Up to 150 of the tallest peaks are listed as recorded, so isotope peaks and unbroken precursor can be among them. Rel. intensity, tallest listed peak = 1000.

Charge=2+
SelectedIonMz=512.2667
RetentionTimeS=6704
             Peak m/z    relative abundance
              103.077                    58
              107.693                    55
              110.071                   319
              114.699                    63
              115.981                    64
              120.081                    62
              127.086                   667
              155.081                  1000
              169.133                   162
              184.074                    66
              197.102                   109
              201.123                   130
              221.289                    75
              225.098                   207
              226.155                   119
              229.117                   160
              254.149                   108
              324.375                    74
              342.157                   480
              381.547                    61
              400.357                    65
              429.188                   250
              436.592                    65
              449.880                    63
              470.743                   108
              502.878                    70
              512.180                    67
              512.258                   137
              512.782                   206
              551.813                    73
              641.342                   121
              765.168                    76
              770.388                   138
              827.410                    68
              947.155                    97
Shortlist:
1. GPVEVISHW (prob. 0.99)
Calculated mass: 1022.5185 Da; Species: Homo sapiens; Neutral mass: 1022.519 Da
Fragment assignments: {"342.157": "y2 +HW", "429.188": "y3 +S", "641.342": "y5 +VI", "770.388": "y6 +E", "155.081": "b2 +GP", "254.149": "b3 +V", "127.086": "a2", "226.155": "a3", "197.102": "SH-CO internal", "201.123": "IS internal", "225.098": "SH internal", "229.117": "VE internal", "110.071": "immonium H"}

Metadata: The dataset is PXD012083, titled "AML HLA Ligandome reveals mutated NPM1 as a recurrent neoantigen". Sampled organism(s): Homo sapiens. Sample details: material: peripheral blood mononuclear cells; clinical group: acute myeloid leukemia; extract: HLA-bound peptides (immunoprecipitation). Enzyme field: none; sample not digested. Fragmentation used: HCD.